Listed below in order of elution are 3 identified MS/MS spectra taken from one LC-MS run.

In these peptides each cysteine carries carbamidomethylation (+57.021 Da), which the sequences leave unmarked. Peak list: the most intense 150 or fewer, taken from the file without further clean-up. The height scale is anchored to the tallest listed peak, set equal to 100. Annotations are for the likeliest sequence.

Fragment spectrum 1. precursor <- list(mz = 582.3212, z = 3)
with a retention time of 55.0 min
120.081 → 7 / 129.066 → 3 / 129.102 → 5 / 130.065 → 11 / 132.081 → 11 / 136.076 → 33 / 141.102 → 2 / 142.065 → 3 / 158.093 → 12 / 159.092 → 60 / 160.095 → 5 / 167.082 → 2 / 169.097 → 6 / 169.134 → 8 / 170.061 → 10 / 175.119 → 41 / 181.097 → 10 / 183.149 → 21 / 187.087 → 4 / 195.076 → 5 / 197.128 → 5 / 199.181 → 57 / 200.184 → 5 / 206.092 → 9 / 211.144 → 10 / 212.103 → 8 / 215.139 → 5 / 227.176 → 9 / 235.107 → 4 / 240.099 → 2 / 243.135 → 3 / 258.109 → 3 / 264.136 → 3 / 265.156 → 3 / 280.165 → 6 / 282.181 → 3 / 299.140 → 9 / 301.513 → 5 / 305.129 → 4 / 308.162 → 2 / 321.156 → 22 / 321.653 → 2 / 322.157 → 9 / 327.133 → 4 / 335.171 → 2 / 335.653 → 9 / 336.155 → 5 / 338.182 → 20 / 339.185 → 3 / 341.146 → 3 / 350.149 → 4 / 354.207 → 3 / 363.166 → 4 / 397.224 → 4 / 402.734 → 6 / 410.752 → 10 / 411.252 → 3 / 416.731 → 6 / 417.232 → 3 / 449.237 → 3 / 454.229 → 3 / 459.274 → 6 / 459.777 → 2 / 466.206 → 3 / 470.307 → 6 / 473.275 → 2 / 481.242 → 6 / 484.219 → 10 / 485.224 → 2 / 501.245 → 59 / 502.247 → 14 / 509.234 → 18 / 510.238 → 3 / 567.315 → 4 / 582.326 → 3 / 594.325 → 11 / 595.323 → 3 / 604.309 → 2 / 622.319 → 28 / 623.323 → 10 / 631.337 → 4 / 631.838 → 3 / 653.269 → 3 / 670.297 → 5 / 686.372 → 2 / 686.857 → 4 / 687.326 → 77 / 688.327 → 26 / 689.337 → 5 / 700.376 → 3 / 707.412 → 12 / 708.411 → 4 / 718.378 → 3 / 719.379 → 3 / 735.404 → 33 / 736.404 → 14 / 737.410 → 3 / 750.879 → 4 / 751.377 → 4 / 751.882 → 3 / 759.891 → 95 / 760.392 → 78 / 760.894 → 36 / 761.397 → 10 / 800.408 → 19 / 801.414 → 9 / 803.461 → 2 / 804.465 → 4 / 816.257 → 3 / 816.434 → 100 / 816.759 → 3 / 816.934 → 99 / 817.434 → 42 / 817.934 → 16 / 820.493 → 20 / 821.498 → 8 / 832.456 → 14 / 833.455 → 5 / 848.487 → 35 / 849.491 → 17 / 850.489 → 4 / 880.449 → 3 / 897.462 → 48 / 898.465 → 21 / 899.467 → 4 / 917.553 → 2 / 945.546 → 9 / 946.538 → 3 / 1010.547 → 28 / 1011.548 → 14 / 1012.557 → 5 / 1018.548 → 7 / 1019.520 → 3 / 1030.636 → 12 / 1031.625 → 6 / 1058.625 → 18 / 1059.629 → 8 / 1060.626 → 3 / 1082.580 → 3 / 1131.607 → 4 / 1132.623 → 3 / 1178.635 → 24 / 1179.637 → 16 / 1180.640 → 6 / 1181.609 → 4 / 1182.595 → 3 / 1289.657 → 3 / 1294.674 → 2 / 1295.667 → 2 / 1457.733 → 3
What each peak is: y1 +R = 175.119 | y6 = 800.408 | y7 +P = 897.462 | y7++ = 449.237 | y13++ = 759.891 | y14++ +L = 816.434 | b2 +LL = 227.176 | b8 = 848.487 | b9 +P = 945.546 | y1-NH3 = 158.093 | y7-CH4SO++ = 417.232 | y12-H2O++ = 686.857 | y13-H2O++ = 750.879 | a2 = 199.181 | a8 = 820.493 | a2 isotope = 200.184 | y13-H2O++ isotope = 751.377 | y13-H2O++ 2nd isotope = 751.882 | y13++ isotope = 760.392 | y13++ 2nd isotope = 760.894 | y13++ 3rd isotope = 761.397 | y6 isotope = 801.414 | y14++ isotope = 816.934 | y14++ 2nd isotope = 817.434 | y14++ 3rd isotope = 817.934 | a8 isotope = 821.498 | b8 isotope = 849.491 | b8 2nd isotope = 850.489 | y7 isotope = 898.465 | y7 2nd isotope = 899.467
First choice: LLQLPPGEPVM(+15.99)ELHR
Probability correct: 0.85
Molecular formula: C78H129N21O22S
Monoisotopic mass: 1743.9342 Da
Protein's organism: Streptomyces peucetius

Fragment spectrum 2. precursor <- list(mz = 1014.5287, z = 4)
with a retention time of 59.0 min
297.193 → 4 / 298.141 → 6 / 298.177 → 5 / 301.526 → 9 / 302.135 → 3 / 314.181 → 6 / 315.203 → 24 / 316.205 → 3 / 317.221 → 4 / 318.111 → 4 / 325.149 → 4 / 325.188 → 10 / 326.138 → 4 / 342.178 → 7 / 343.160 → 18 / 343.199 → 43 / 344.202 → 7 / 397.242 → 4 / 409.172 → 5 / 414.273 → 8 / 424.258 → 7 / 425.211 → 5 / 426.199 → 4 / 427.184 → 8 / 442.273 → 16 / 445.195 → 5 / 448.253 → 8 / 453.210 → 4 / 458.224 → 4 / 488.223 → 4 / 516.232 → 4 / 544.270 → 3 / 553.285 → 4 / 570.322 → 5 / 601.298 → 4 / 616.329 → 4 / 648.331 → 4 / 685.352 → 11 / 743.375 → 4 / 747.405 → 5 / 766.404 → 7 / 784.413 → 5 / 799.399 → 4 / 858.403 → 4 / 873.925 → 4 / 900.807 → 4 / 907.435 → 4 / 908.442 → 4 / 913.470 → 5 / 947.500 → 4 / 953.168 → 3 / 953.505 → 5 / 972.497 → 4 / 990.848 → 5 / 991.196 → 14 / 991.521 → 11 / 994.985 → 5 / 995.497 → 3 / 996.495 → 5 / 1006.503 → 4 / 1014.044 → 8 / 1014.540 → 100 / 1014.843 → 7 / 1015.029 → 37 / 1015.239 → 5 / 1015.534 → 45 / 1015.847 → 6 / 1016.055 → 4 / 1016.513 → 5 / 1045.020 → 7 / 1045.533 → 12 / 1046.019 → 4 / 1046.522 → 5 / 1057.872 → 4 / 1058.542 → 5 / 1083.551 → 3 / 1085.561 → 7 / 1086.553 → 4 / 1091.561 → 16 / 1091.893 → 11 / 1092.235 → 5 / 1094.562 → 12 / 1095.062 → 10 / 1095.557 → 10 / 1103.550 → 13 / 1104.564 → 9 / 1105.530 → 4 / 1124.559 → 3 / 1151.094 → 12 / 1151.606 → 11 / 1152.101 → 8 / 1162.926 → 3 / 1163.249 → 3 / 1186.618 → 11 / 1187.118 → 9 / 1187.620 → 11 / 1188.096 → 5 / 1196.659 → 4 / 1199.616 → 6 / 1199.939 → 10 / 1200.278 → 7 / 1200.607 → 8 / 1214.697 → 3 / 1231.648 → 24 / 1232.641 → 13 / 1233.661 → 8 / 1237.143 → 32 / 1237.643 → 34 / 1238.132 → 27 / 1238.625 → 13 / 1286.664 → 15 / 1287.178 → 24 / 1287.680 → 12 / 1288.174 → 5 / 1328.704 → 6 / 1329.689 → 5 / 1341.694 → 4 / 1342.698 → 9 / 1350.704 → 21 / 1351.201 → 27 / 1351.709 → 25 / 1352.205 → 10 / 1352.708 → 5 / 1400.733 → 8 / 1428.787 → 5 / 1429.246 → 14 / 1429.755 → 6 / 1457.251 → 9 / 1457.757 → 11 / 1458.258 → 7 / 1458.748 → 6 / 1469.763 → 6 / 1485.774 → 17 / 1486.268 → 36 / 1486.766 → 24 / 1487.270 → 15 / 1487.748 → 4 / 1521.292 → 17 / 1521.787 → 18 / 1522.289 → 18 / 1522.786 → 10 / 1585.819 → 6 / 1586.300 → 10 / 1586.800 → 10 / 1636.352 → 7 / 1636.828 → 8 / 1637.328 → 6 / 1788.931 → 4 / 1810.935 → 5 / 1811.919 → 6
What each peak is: y4 = 448.253 | y6 +AE = 648.331 | y7 +V = 747.405 | y8 +C = 907.435 | y9 +V = 1006.503 | y10 +P = 1103.550 | y11 +K = 1231.648 | y11++ = 616.329 | y19++ = 1045.020 | y20++ +V = 1094.562 | y21++ +L = 1151.094 | y22++ +A = 1186.618 | y23++ +T = 1237.143 | y24++ +V = 1286.664 | y25++ +Q = 1350.704 | y25+++ = 900.807 | y28++ +GGV = 1457.251 | y29++ +G = 1485.774 | y29+++ = 990.848 | y30++ +A = 1521.292 | y31++ +E = 1585.819 | y32++ +T = 1636.352 | y39+++ = 1328.704 | b4 = 343.199 | b5 +V = 442.273 | b6 +Q = 570.322 | b7 +D = 685.352 | b8 +V = 784.413 | b11 +TEA = 1085.561 | b13 +GG = 1199.616 | b25++ = 1233.661 | y25-H2O++ = 1341.694 | b4-H2O = 325.188 | b5-H2O = 424.258 | b8-H2O = 766.404 | b10-H2O = 996.495 | b12-H2O = 1124.559 | a4 = 315.203 | a5 = 414.273 | internal TEA = 302.135 | internal GGVQ = 342.178 | internal VQD = 343.160 | internal DVTE = 445.195 | a4 isotope = 316.205 | b4 isotope = 344.202 | y8 isotope = 908.442 | y20++ isotope = 1095.062 | y20++ 2nd isotope = 1095.557 | y21++ isotope = 1151.606 | y21++ 2nd isotope = 1152.101 | y22++ isotope = 1187.118 | y22++ 2nd isotope = 1187.620 | y11 isotope = 1232.641 | y23++ isotope = 1237.643 | y25++ isotope = 1351.201 | y25++ 2nd isotope = 1351.709 | y25++ 3rd isotope = 1352.205 | y28++ isotope = 1457.757 | y28++ 2nd isotope = 1458.258 | y28++ 3rd isotope = 1458.748 | y29++ isotope = 1486.268 | y29++ 2nd isotope = 1486.766 | y29++ 3rd isotope = 1487.270 | y30++ isotope = 1521.787 | y30++ 2nd isotope = 1522.289 | y30++ 3rd isotope = 1522.786
First choice: ATAVVQDVTEAGGGVQVTALVTIEREGGDKPVCVAESVSR
Probability correct: 0.99
Molecular formula: C170H288N50O62S
Monoisotopic mass: 4054.0641 Da

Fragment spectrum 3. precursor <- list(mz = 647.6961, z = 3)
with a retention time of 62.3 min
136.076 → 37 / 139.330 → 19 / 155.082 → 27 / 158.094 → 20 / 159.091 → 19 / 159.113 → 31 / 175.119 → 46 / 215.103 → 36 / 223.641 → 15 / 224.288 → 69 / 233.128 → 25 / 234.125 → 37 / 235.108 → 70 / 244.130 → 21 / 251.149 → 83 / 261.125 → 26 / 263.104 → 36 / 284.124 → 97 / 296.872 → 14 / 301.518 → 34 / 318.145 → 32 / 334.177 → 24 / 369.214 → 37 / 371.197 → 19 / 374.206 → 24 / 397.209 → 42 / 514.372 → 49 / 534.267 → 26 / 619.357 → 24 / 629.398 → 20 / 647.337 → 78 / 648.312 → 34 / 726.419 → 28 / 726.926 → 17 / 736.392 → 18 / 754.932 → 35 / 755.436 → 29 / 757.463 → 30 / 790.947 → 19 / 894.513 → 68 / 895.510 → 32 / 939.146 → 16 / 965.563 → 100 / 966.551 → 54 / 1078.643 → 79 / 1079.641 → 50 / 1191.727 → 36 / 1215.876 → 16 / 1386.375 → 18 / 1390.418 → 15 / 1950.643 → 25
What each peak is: y1 +R = 175.119 | y4 +LLI = 514.372 | y5 +D = 629.398 | y6 +Q = 757.463 | y7 +H = 894.513 | y8 +A = 965.563 | y9 +L = 1078.643 | y10 +L = 1191.727 | y12++ +PY = 726.419 | y13++ +G = 754.932 | b2 +VD = 215.103 | y1-NH3 = 158.094 | a3 = 334.177 | internal GPY = 318.145 | internal PYL = 374.206 | imm(Y) = 136.076 | y12++ isotope = 726.926 | y13++ isotope = 755.436 | y7 isotope = 895.510 | y9 isotope = 1079.641
First choice: VDFAGPYLLAHQDLLIR
Probability correct: 0.99
Molecular formula: C91H141N23O24
Monoisotopic mass: 1940.0520 Da
Protein's organism: Streptomyces peucetius

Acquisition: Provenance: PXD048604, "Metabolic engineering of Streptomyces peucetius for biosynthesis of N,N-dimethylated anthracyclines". The sample originates from Streptomyces peucetius subsp. caesius. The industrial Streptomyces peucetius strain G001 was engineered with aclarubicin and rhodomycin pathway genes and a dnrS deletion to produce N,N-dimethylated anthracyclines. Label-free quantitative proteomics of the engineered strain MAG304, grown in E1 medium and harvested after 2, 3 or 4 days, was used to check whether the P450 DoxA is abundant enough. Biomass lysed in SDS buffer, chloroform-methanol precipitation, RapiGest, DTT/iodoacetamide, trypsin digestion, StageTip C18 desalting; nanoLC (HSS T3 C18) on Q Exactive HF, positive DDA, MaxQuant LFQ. enzyme=trypsin. Spectra were recorded on Q Exactive HF using HCD fragmentation.